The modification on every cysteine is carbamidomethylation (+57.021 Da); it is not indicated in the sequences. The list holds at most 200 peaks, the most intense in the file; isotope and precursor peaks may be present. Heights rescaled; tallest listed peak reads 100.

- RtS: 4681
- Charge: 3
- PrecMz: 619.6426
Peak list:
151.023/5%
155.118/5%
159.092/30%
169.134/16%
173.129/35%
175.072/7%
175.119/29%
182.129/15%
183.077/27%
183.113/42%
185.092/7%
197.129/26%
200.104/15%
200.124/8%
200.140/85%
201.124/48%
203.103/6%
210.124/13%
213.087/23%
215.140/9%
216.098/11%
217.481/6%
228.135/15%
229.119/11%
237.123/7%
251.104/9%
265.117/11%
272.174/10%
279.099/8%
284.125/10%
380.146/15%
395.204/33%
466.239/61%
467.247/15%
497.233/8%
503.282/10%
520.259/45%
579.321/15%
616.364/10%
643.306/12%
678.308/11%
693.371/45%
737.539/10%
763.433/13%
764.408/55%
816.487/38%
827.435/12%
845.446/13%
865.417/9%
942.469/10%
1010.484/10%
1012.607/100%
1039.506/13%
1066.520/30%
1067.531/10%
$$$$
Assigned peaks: 175.12 [y1]; 183.08 [b2-NH3]; 200.10 [b2]; 284.13 [b3-NH3]; 380.15 [int(TYD)]; 395.20 [y3]; 466.24 [y4]; 467.25 [y4 13C]; 579.32 [y5]; 678.31 [b6]; 693.37 [y6]; 764.41 [y7]; 1066.52 [y10]; 1067.53 [y10 13C]
Plausible peptides:
  AQTYDVLSSQANIAGYR	very strong, 99%
PTMs: none; Share of listed intensity explained: 32%; Bonds covered: 9 of 16; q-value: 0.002

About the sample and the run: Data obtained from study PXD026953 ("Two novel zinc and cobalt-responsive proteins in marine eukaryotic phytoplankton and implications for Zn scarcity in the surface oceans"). The peptides result from digestion with trypsin. Instrument of acquisition: Q Exactive.